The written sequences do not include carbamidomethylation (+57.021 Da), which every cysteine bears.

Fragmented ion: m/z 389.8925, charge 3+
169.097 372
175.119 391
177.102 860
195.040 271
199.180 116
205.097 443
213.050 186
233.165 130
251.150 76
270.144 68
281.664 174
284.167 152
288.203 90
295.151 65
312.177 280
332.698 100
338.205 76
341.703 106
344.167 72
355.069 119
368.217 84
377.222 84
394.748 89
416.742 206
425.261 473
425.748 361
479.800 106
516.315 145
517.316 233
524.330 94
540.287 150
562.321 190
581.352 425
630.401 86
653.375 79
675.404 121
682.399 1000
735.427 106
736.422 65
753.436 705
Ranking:
1. GFLPATGVLHR (confident, 99%)
Monoisotopic mass: 1166.6560 Da
Bond coverage: 9 of 10
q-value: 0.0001
Order taken from the database: G1-F2
Assignments:
682.399,y6
177.102,a2
753.436,y7
425.261,y3
205.097,b2
581.352,y5
175.119,y1
169.097,internal PA
425.748,y8(2+)
312.177,y2
416.742,y8-H2O(2+)
284.167,y8(3+)
341.703,y6(2+)
735.427,y7-H2O
332.698,y6-H2O(2+)
524.330,y4
368.217,y7-H2O(2+)
377.222,y7(2+)
251.150,internal LH
270.144,internal PAT
295.151,y2-NH3

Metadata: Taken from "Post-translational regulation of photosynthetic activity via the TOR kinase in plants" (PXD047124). Material from Nicotiana benthamiana was analysed. The sample: material: leaf; treatment: biotin labelling; extract: streptavidin enrichment of biotinylated proteins. Digested with trypsin. How were the spectra acquired? On Q Exactive, using HCD.